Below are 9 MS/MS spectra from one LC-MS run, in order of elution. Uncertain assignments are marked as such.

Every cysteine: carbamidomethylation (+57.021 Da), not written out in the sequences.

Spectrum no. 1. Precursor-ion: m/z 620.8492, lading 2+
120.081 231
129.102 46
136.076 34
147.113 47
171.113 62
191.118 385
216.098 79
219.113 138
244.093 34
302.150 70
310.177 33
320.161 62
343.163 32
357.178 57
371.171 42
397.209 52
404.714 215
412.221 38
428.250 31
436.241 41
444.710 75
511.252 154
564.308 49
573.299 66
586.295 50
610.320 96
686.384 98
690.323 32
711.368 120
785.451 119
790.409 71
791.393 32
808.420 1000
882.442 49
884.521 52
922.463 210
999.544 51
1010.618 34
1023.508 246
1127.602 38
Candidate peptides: {"LGADVVLHSTTK": "99%"}
Chemical formula: C54H93N15O18; Precursor mass error: +1.2 ppm; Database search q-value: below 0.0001
Fragment ions: y1-H2O (129.102) | y1 (147.113) | b2 (171.113) | b4 (357.178) | y4 (436.241) | y11^2 (564.308) | y5 (573.299) | y6 (686.384) | y7 (785.451) | y8 (884.521) | y9 (999.544) | y11 (1127.602)

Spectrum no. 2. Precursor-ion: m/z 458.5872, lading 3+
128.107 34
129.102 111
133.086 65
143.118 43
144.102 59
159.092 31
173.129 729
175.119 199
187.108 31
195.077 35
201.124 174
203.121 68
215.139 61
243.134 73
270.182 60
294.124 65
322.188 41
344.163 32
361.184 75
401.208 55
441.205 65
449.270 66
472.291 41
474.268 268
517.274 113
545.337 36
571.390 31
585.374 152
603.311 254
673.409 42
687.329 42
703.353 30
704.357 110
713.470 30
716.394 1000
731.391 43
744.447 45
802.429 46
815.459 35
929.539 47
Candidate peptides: {"MVDVSEKPVTLR": "90%"}
Chemical formula: C59H104N16O19S; Precursor mass error: +1.0 ppm; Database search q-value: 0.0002
Fragment ions: y1 (175.119) | a2 (203.121) | y5 (585.374) | y6 (713.470) | y8 (929.539)
Further peaks fit a co-eluting peptide: TVLELGER (2+, m/z 458.76): b2 (201.124) | y3 (361.184) | y4 (474.268) | y5 (603.311) | y6 (716.394) | y7 (815.459)

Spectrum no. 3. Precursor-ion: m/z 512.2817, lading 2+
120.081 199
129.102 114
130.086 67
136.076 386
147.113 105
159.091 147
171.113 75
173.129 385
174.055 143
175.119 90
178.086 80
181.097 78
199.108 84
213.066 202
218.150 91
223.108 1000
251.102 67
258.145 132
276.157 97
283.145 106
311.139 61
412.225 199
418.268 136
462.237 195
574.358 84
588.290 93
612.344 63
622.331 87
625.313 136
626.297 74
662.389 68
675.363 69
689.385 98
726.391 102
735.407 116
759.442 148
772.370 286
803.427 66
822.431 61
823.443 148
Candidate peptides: {"SIPTIM(+15.99)AFK": "90%"}
Chemical formula: C47H78N10O13S; Precursor mass error: +1.8 ppm; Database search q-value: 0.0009
Fragment ions: imm F (120.081) | y1-H2O (129.102) | y1-NH3 (130.086) | y1 (147.113) | a2 (173.129) | y7^2 (412.225) | y6-CH4SO (662.389) | y6 (726.391) | y7-CH4SO (759.442) | y7 (823.443)

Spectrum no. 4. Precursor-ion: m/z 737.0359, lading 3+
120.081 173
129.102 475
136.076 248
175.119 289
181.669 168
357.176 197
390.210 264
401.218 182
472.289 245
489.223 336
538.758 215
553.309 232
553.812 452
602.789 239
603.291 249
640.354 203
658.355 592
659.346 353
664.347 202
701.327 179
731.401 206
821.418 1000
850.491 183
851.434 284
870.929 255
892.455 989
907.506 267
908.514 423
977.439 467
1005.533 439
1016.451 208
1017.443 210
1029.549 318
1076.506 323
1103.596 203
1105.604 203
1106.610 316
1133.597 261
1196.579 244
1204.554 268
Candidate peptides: {"TPERDGYSAVQLAYGEISPR": "90%"}
Chemical formula: C96H149N27O33; Precursor mass error: +2.2 ppm; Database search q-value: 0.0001
Fragment ions: imm Y (136.076) | y1 (175.119) | y4 (472.289) | b9^2 (489.223) | b10^2 (538.758) | b11^2 (602.789) | b11^2+i (603.291) | y6-H2O (640.354) | y6 (658.355) | y7 (821.418) | y8 (892.455) | b9 (977.439) | y9 (1005.533) | b10 (1076.506) | y10 (1133.597) | b11 (1204.554)

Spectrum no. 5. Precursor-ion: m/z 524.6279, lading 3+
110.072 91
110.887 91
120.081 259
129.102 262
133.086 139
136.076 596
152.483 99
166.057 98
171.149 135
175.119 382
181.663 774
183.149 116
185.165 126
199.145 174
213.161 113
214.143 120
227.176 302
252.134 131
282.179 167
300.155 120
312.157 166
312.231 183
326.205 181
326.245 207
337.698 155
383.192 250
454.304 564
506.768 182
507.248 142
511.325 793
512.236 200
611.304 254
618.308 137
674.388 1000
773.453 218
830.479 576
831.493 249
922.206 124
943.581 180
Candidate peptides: {"ESLAEVLGVYGPPLK": "90%"}
Chemical formula: C73H118N16O22; Precursor mass error: +0.8 ppm; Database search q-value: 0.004
Fragment ions: y1-H2O (129.102) | imm Y (136.076) | int. VL-CO (185.165) | int. VL (213.161) | int. GPP (252.134) | int. AEV (300.155) | b3-H2O (312.157) | y6^2 (337.698) | b4-H2O (383.192) | y4 (454.304) | y5 (511.325) | b5-H2O (512.236) | b6-H2O (611.304) | y6 (674.388) | y7 (773.453) | y8 (830.479)

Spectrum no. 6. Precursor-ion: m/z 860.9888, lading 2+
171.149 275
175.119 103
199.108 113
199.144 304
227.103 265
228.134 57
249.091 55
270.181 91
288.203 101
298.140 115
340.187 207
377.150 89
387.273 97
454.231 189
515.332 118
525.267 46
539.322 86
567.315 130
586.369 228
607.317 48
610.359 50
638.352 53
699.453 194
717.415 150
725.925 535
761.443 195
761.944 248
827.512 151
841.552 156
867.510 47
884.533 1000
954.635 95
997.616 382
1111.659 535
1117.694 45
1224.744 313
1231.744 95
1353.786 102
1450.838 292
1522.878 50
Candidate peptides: {"TM(+15.99)QLNYLGAVQLILK": "90%"}
Chemical formula: C78H133N19O22S; Precursor mass error: +2.2 ppm; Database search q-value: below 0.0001
Fragment ions: b2 (249.091) | b3 (377.150) | y8 (841.552) | y9 (954.635) | y10 (1117.694) | y11 (1231.744)
Further peaks fit a co-eluting peptide: VVAPELNLGQLAQVLR (2+, m/z 860.51): y1 (175.119) | b2 (199.144) | b3 (270.181) | y2 (288.203) | y3 (387.273) | y4 (515.332) | y5 (586.369) | y6 (699.453) | y7 (827.512) | y8 (884.533) | y9 (997.616) | y10 (1111.659) | y11 (1224.744) | y12 (1353.786) | y13 (1450.838)

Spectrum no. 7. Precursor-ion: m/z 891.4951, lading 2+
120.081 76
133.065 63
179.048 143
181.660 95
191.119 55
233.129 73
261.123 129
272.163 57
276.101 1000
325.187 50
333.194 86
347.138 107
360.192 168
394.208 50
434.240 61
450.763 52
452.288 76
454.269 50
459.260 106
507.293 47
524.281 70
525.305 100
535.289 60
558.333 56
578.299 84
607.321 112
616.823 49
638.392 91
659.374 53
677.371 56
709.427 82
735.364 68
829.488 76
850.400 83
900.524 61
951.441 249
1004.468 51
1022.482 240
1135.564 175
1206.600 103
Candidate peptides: {"SLAASLLASLQPVALAPC": "60%"}
Fragment ions: y1 (179.048) | b3 (272.163) | y2 (276.101) | b4-H2O (325.187) | y3 (347.138) | int. PVALA (452.288) | b6-H2O (525.305) | b7-H2O (638.392) | b8-H2O (709.427)

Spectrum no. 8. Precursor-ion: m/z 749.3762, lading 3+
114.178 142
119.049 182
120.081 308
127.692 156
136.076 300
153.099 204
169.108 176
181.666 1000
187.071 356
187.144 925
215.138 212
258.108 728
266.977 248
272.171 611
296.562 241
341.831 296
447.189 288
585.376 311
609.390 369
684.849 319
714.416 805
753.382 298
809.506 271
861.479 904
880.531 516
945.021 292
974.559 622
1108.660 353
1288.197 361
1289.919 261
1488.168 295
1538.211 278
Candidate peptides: {"TLYSFEPDATM(+15.99)LFESLLPR": "90%"}
Chemical formula: C103H156N22O32S; Precursor mass error: +4.0 ppm; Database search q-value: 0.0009
Fragment ions: imm F (120.081) | imm Y (136.076) | int. DA (187.071) | a2 (187.144) | b2 (215.138) | y2 (272.171) | y5 (585.376) | y6 (714.416) | y13^2 (753.382) | y7 (861.479) | y8 (974.559)

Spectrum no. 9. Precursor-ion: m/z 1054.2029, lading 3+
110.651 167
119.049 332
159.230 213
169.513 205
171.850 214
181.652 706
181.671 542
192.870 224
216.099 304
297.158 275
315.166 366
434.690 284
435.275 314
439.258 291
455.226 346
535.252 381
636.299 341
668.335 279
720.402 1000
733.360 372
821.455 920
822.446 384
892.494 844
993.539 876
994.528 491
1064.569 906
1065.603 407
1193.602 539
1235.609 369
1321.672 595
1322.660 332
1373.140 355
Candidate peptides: {"NTVGYTPYPEIVTSAFVQEATATGIDIFR": "99%"}
Chemical formula: C144H218N34O46; Precursor mass error: +3.3 ppm; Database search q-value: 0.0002
Fragment ions: b2 (216.099) | b3-H2O (297.158) | b3 (315.166) | y3 (435.275) | int. PEIV (439.258) | b5 (535.252) | b6 (636.299) | y6 (720.402) | b7 (733.360) | y7 (821.455) | y8 (892.494) | y9 (993.539) | y10 (1064.569) | y11 (1193.602) | b11 (1235.609) | y12 (1321.672)

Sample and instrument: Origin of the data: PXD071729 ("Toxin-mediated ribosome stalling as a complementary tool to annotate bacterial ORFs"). Derived from Mycobacterium tuberculosis H37Rv. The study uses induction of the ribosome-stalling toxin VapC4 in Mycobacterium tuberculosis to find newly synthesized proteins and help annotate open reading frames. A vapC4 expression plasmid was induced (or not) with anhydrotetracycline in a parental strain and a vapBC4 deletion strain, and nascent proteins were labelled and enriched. The peptides come from proteins digested with trypsin. MS instrument: Orbitrap Eclipse.